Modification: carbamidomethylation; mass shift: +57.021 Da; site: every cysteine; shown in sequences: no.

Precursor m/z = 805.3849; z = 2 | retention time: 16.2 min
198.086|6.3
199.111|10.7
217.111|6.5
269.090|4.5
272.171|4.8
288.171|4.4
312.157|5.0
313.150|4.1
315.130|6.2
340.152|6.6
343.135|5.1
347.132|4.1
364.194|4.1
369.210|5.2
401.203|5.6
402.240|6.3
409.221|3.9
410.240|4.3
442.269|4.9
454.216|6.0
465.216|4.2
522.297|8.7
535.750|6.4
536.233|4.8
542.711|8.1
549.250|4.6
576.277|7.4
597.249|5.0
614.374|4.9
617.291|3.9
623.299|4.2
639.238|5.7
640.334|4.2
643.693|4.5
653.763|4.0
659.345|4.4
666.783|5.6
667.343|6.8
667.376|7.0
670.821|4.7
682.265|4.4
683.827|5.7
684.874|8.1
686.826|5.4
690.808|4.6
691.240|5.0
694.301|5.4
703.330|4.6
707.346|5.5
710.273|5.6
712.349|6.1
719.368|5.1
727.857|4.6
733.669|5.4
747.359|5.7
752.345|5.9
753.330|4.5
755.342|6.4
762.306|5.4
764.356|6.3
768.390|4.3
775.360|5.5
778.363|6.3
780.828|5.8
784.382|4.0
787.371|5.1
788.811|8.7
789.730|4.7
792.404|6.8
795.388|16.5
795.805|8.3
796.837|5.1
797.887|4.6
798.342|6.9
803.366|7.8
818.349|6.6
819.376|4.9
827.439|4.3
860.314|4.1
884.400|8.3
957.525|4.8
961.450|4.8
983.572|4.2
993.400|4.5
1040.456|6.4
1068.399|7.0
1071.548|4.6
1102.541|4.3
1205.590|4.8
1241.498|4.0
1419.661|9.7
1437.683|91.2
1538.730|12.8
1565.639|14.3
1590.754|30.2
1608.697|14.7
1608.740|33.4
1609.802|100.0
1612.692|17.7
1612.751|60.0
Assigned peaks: -
Putative peptide: none found
Observed mass: 1608.755 Da

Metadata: Organism: Akkermansia muciniphila ATCC BAA-835. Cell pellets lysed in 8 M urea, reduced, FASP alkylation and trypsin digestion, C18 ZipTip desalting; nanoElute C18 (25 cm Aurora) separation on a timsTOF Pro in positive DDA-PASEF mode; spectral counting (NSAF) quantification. Sample conditions: strain: ATCC BAA-835; treatment: monoculture; medium: BHI base medium; material: cell pellet; time: 24 h. Proteins were digested with trypsin. Instrument = timsTOF Pro.